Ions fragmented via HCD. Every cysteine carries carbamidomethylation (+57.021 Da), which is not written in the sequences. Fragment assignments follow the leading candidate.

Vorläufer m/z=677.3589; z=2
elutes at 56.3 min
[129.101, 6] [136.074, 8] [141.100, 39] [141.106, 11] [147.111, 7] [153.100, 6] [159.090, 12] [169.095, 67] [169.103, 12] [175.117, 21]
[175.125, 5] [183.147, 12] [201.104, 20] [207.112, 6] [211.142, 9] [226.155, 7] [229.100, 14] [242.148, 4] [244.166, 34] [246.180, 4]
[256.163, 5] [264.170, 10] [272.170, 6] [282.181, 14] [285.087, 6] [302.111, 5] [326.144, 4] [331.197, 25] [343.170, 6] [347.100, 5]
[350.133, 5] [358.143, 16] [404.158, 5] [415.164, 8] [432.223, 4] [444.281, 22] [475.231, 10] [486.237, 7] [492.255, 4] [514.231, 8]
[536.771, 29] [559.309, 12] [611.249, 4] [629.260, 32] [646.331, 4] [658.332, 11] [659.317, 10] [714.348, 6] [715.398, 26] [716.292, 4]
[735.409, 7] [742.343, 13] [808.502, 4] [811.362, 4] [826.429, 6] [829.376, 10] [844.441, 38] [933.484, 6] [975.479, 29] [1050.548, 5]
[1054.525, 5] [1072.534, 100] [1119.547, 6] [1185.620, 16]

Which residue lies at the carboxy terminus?
K, lysine.

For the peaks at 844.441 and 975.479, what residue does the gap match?
A residue mass of 131.040, that of methionine (M), matches the observed gap of 131.038.

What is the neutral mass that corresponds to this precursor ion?
In daltons, 1352.703, from (m/z − 1.00728) × 2.

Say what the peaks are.
147.111: y1 +K; 244.166: y2 +P; 331.197: y3 +S; 444.281: y4 +I; 559.309: y5 +D; 715.398: y7 +GV; 844.441: y8 +E; 975.479: y9 +M; 1072.534: y10 +P; 536.771: y10^2+; 1185.620: y11 +L; 169.095: b2 +AP; 282.181: b3 +L; 129.101: y1-H2O; 226.155: y2-H2O; 826.429: y8-H2O; 1054.525: y10-H2O; 264.170: b3-H2O; 141.100: a2; 183.147: internal PL-CO; 201.104: internal PM-CO; 211.142: internal PL; 229.100: internal PM; 358.143: internal PME; 415.164: internal PMEG; 514.231: internal PMEGV; 629.260: internal PMEGVD

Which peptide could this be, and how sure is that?
APLPMEGVDISPK, probability 0.99

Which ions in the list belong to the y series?
y1, y2, y3, y4, y5, y7, y8, y9, y10 and y11.

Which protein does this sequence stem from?
Peptidyl-prolyl cis-trans isomerase FKBP4 (FKBP4, Q02790), residues 16 to 28.